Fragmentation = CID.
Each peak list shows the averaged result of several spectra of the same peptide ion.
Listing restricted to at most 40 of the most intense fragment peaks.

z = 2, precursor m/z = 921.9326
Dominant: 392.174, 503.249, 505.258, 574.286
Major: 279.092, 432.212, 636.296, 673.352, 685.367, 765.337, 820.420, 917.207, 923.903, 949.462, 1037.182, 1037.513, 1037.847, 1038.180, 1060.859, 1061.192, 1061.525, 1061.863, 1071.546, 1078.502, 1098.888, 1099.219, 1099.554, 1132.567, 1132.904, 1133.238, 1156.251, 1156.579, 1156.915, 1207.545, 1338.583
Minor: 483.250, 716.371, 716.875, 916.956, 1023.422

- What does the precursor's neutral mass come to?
  With 1.00728 as the proton mass, (m/z − 1.00728) × 2 = 1841.851 Da.

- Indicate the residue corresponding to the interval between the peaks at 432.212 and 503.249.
  Gap 71.037: alanine (A), residue mass 71.037.

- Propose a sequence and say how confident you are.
  DYLLMEEEFVAAQER [0.99]

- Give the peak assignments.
  b3 392.174 | y5 574.286 | b4 505.258 | y4 503.249 | y6 673.352 | y8 949.462 | y10 1207.545 | y7 820.420 | y9 1078.502 | b5 636.296 | y11 1338.583 | b2 279.092 | b6 765.337 | y3 432.212 | b8 1023.422

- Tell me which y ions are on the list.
  y3, y4, y5, y6, y7, y8, y9, y10 and y11.

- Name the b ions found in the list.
  b2, b3, b4, b5, b6 and b8.

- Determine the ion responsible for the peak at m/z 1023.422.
  The m/z 1023.422 peak is b8, meaning the first 8 residues (DYLLMEEE), charge 1+.